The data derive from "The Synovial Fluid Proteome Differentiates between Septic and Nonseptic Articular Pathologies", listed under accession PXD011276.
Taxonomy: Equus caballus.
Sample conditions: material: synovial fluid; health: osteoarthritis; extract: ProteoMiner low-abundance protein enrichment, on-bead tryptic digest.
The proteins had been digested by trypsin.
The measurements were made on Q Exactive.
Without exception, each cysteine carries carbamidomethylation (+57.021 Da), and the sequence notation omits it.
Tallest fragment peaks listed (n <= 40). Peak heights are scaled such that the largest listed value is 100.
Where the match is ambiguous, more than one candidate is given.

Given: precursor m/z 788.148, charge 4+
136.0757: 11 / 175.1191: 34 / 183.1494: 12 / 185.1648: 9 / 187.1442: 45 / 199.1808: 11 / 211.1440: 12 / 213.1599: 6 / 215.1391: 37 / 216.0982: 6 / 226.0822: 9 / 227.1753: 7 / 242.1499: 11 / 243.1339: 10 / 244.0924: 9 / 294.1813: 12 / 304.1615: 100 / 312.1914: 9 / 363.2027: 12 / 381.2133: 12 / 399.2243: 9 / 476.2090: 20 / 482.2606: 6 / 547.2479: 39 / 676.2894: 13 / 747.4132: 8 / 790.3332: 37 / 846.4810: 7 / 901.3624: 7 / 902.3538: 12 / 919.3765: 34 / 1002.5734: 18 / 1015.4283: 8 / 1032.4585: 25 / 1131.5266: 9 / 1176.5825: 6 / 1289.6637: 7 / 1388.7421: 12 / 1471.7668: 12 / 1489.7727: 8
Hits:
1) TILQMSLDHHIVTPLTSMVIENEAGDER, probability 0.99
Elemental formula: C134H221N37O46S2
Calculated mass: 3148.5533 Da
Share of listed intensity explained: 89%
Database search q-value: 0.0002
From protein: Inter-alpha-trypsin inhibitor heavy chain 2 (ITIH2, F7DAF6)
Position in protein: 611-638
Protein's organism: Equus caballus
Measured neutral mass: 3148.563 Da
Assignments: 175.1191 -> y1, 304.1615 -> y2, 476.2090 -> y4, 547.2479 -> y5, 676.2894 -> y6, 790.3332 -> y7, 919.3765 -> y8, 1032.4585 -> y9, 1131.5266 -> y10, 215.1391 -> b2, 1176.5825 -> b10, 1289.6637 -> b11, 1388.7421 -> b12, 1489.7727 -> b13, 901.3624 -> y8-H2O, 902.3538 -> y8-NH3, 1015.4283 -> y9-NH3, 1471.7668 -> b13-H2O, 187.1442 -> a2, 183.1494 -> int PL-CO, 185.1648 -> int IV-CO, 199.1808 -> int IL-CO, 211.1440 -> int PL, 213.1599 -> int IV, 216.0982 -> int EN-CO, 226.0822 -> int EN-H2O, 227.1753 -> int IL, 242.1499 -> int LQ, 243.1339 -> int IE, 244.0924 -> int EN, 294.1813 -> int TPL-H2O, 312.1914 -> int TPL, 399.2243 -> int PLTS